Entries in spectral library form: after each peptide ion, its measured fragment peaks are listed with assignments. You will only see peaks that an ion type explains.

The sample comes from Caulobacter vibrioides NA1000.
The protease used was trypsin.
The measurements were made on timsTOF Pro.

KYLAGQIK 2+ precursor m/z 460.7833
260.197:11 (y2);
370.211:35 (internal LAGQ);
370.246:7 (y3-H2O);
377.253:8 (a3);
387.238:21 (b3-H2O);
405.254:17 (b3);
428.252:6 (y4-NH3);
445.276:50 (y4);
476.283:12 (b4);
516.315:77 (y5);
629.402:100 (y6);
643.347:14 (b6-H2O);
644.330:2 (b6-NH3);
661.358:14 (b6);
792.462:30 (y7);
920.563:36 (parent)
Chance of being right: 0.99

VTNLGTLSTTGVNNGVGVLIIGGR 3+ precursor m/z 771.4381
232.138:3 (y2);
272.133:3 (y3-NH3);
289.159:11 (y3);
297.154:5 (b3-H2O);
315.166:7 (b3);
385.184:3 (internal GVNN);
400.256:3 (a4);
402.246:32 (y4);
428.251:12 (b4);
468.243:3 (b5-NH3);
515.329:42 (y5);
568.308:5 (b6-H2O);
569.290:7 (b6-NH3);
586.322:15 (b6);
628.414:45 (y6);
681.399:9 (b7-H2O);
682.373:8 (b7-NH3);
699.406:5 (b7);
727.484:9 (y7);
784.505:100 (y8);
786.435:3 (b8);
807.448:3 (y17²⁺);
869.462:6 (b9-H2O);
883.574:18 (y9);
887.493:2 (b9);
940.595:15 (y10);
1027.529:8 (b11-H2O);
1045.557:5 (b11);
1054.635:8 (y11);
1126.621:3 (b12-H2O);
1151.641:3 (y12-NH3);
1168.682:10 (y12);
1407.788:3 (y15-H2O);
1411.714:5 (b15-H2O);
1429.730:10 (b15);
1508.858:4 (y16-H2O);
1708.984:4 (y18-H2O)
Chance of being right: 0.99

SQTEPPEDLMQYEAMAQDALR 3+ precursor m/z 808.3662
293.113:5 (internal YE);
299.133:12 (b3-H2O);
317.140:7 (b3);
324.155:8 (internal EPP);
328.152:5 (internal TEP);
342.129:7 (internal PED);
359.153:5 (internal QTE);
428.180:29 (b4-H2O);
439.185:31 (internal PPED);
446.186:23 (b4);
474.263:32 (y4);
525.227:6 (b5-H2O);
552.264:20 (internal PPEDL);
602.325:33 (y5);
639.299:4 (y11-H2O²⁺);
640.289:11 (b6);
673.362:83 (y6);
683.304:25 (internal PPEDLM);
751.324:5 (b7-H2O);
804.407:50 (y7);
875.439:50 (y8);
979.430:10 (b9-H2O);
1004.491:100 (y9);
1104.504:5 (y19²⁺);
1110.476:8 (b10-H2O);
1128.483:18 (b10);
1167.543:14 (y10);
1426.650:24 (y12);
1959.868:25 (y17-H2O);
1977.907:100 (y17)
Chance of being right: 0.99

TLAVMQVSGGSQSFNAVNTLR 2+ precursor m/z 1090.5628
286.176:10 (b3);
385.247:9 (b4);
503.288:10 (y4);
516.284:4 (b5);
602.358:4 (y5);
644.347:14 (b6);
673.401:13 (y6);
725.413:4 (b7-H2O);
743.412:26 (b7);
787.441:4 (y7);
812.442:7 (b8-H2O);
830.442:5 (b8);
898.427:2 (y17²⁺);
934.513:6 (y8);
1021.530:4 (y9);
1149.615:3 (y10);
1246.591:2 (b13);
1350.685:2 (y13);
1437.704:10 (y14);
1647.807:2 (y16-NH3);
1664.842:4 (y16);
1795.896:9 (y17);
2180.119:100 (parent)
Chance of being right: 0.99